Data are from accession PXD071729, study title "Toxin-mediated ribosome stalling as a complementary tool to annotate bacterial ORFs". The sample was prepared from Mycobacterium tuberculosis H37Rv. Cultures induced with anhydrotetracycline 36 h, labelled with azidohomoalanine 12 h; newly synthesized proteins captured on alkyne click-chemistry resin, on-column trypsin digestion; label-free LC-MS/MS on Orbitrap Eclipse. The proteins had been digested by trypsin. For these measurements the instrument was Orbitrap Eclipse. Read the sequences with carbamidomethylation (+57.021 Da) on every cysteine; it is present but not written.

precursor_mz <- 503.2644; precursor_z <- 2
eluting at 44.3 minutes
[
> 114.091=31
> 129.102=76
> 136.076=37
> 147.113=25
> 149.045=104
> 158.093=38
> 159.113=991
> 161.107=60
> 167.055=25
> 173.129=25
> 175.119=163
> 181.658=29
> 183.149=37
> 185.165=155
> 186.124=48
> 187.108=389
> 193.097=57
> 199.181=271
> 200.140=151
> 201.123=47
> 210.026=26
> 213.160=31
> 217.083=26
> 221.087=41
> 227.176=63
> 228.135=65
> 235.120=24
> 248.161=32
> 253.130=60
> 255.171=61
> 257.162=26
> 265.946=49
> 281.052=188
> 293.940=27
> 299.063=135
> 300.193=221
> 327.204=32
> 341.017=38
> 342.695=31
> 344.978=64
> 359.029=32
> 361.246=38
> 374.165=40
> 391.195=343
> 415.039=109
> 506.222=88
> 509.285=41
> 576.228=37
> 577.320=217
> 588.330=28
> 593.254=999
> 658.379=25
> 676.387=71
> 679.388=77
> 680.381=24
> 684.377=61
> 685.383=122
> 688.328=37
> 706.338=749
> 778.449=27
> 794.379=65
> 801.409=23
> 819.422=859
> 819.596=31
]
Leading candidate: SVLISDSER
Confidence: 99%
Modified residues: none | Calculated monoisotopic mass: 1004.5138 Da | Explained intensity: 69% | Cleavages seen: 6 of 8 | Order taken from the database: S1-V2, S7-E8
Assigned peaks:
y1: 175.12
y3: 391.20
y4: 506.22
y5: 593.25
y6: 706.34
y7: 819.42
b2: 187.11
b3: 300.19
y1-17: 158.09
y3-17: 374.17
y5-17: 576.23
y6-18: 688.33
y7-18: 801.41
a2: 159.11
IS-28 internal: 173.13
VL-28 internal: 185.17
LI-28 internal: 199.18
IS internal: 201.12
VL internal: 213.16
SE internal: 217.08
LI internal: 227.18